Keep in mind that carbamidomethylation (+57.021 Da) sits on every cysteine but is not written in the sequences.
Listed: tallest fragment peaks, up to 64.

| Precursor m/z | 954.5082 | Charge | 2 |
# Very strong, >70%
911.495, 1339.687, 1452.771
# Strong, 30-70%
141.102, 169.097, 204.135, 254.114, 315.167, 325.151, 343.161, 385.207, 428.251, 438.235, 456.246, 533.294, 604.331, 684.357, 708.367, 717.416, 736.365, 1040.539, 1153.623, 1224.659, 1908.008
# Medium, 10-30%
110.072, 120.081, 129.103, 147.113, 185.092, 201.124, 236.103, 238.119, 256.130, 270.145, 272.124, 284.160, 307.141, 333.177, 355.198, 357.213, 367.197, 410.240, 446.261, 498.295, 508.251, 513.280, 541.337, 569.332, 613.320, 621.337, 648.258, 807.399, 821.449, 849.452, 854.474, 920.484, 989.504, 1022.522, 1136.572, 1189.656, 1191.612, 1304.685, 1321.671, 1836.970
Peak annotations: 147.113 -> y_1; 204.135 -> y_2; 333.177 -> y_3; 446.261 -> y_4; 533.294 -> y_5; 604.331 -> y_6; 717.416 -> y_7; 854.474 -> y_8; 911.495 -> y_9; 1040.539 -> y_10; 1153.623 -> y_11; 1224.659 -> y_12; 1339.687 -> y_13; 1452.771 -> y_14; 1836.970 -> y_18; 169.097 -> b_2; 256.130 -> b_3; 343.161 -> b_4; 456.246 -> b_5; 569.332 -> b_6; 684.357 -> b_7; 1191.612 -> b_12; 1304.685 -> b_13; 129.103 -> y_1-H2O; 315.167 -> y_3-H2O; 428.251 -> y_4-H2O; 1022.522 -> y_10-H2O; 1321.671 -> y_13-H2O; 238.119 -> b_3-H2O; 325.151 -> b_4-H2O; 438.235 -> b_5-H2O; 141.102 -> a_2; 541.337 -> a_6; 1908.008 -> parent; 185.092 -> internal PS; 201.124 -> internal SL; 254.114 -> internal PSS-H2O; 272.124 -> internal PSS; 385.207 -> internal PSSL; 498.295 -> internal PSSLL; 613.320 -> internal PSSLLD; 110.072 -> imm(H)
Sequences that fit:
#1 APSSLLDALEGHLASLEGK	99%
Chemical formula: C83H138N22O29; Observed mass: 1907.002 Da; Order not shown by the fragments: none

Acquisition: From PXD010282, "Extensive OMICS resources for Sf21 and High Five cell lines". Organisms in this study: Spodoptera frugiperda and Trichoplusia ni. The sample: strain: Sf21; material: cells; extract: tryptic peptides, high pH reversed-phase prefractionated; method: MaxQuant Andromeda peak list, HCD FTMS. Enzymatic digestion was performed using trypsin. These are deconvoluted peaks, so an ion of higher charge, the precursor included, can appear at its 1+ m/z.